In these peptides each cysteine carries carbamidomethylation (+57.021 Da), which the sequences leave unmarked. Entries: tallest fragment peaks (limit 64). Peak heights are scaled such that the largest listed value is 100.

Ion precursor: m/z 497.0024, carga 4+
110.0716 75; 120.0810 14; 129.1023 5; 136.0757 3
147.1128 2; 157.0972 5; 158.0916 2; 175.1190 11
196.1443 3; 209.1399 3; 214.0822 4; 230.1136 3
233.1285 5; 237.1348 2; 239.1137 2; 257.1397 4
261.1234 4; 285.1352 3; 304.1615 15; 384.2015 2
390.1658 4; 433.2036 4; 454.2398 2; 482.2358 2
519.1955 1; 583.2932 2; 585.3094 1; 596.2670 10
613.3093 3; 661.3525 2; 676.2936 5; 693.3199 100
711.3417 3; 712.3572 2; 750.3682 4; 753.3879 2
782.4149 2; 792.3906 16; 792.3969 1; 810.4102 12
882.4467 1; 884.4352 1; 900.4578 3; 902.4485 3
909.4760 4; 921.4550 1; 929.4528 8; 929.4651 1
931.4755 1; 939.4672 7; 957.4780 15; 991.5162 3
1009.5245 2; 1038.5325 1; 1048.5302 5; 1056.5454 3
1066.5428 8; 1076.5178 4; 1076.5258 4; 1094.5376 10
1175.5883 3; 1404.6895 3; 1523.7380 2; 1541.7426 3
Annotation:
  175.1190 y1
  304.1615 y2
  433.2036 y3
  596.2670 y4
  693.3199 y5
  792.3906 y6
  929.4528 y7
  1076.5178 y8
  1175.5883 y9
  1404.6895 y11
  1541.7426 y12
  157.0972 b2
  810.4102 b8
  909.4760 b9
  1056.5454 b10
  158.0916 y1-NH3
  676.2936 y5-NH3
  1523.7380 y12-H2O
  792.3969 b8-H2O
  1038.5325 b10-H2O
  129.1023 a2
  782.4149 a8
  209.1399 int. HV-CO
  230.1136 int. TQ
  233.1285 int. PY-CO
  237.1348 int. HV
  239.1137 int. HT
  257.1397 int. FH-CO
  261.1234 int. PY
  285.1352 int. FH
  384.2015 int. VFH
  390.1658 int. PYE
  110.0716 imm H
  120.0810 imm F
  136.0757 imm Y
Suggested sequence: VGSSLHTQVFHVPYEER [99%]
Elemental formula: C89H133N25O27
Calculated monoisotopic mass: 1983.9803 Da
Error: +0.1 ppm
Order not shown by the fragments: V1-G2, S3-L5, T7-Q8

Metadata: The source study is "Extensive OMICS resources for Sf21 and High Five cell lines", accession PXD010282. Species in the dataset: Spodoptera frugiperda and Trichoplusia ni. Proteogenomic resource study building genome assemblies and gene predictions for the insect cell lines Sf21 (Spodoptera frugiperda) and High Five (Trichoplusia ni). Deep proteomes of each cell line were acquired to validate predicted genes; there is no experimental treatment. Sample conditions: strain: Sf21; material: cells; extract: tryptic peptides, high pH reversed-phase prefractionated; method: MaxQuant Andromeda peak list, HCD FTMS. Protease used: trypsin. Multiply charged fragments may be listed at their singly charged m/z, since the data were charge-deconvoluted.